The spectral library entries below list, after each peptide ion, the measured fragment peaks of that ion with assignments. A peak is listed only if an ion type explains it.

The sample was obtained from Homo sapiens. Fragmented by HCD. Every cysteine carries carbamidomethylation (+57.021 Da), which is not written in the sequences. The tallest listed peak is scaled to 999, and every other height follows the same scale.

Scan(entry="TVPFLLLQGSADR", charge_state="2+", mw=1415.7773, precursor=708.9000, mz_values=np.array([120.082, 173.130, 175.120, 197.130, 201.125, 217.136, 242.152, 245.131, 358.216, 361.186, 448.219, 471.300, 505.241, 540.321, 584.388, 600.330, 608.842, 615.295, 616.278, 633.300, 712.442, 746.385, 859.469, 972.556, 1119.627, 1216.680]), intensity_values=np.array([204, 383, 211, 91, 99, 484, 48, 772, 709, 90, 76, 330, 560, 88, 167, 41, 640, 47, 139, 638, 77, 999, 867, 628, 230, 576]), annotation=["imm F", "a(2)", "y(1)", "int. VP", "b(2)", "int. PF-CO", "int. LQ", "int. PF", "int. PFL", "y(3)", "y(4)", "int. PFLL", "y(5)", "b(5)-H2O", "int. PFLLL", "y(11)-NH3 2+", "y(11) 2+", "y(6)-H2O", "y(6)-NH3", "y(6)", "int. PFLLLQ", "y(7)", "y(8)", "y(9)", "y(10)", "y(11)"])
Confidence: 99%

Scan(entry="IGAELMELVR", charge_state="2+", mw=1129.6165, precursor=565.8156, mz_values=np.array([129.066, 143.118, 157.108, 171.113, 173.092, 175.119, 201.087, 242.150, 258.108, 274.187, 343.197, 371.192, 387.271, 516.314, 647.352, 760.438, 889.478, 960.517, 1017.544]), intensity_values=np.array([58, 66, 39, 576, 53, 409, 187, 269, 227, 78, 71, 431, 215, 470, 999, 867, 470, 312, 804]), annotation=["int. GA", "a(2)", "y(1)-H2O", "b(2)", "int. AE-CO", "y(1)", "int. AE", "b(3)", "int. GAE", "y(2)", "a(4)", "b(4)", "y(3)", "y(4)", "y(5)", "y(6)", "y(7)", "y(8)", "y(9)"])
Confidence: 99%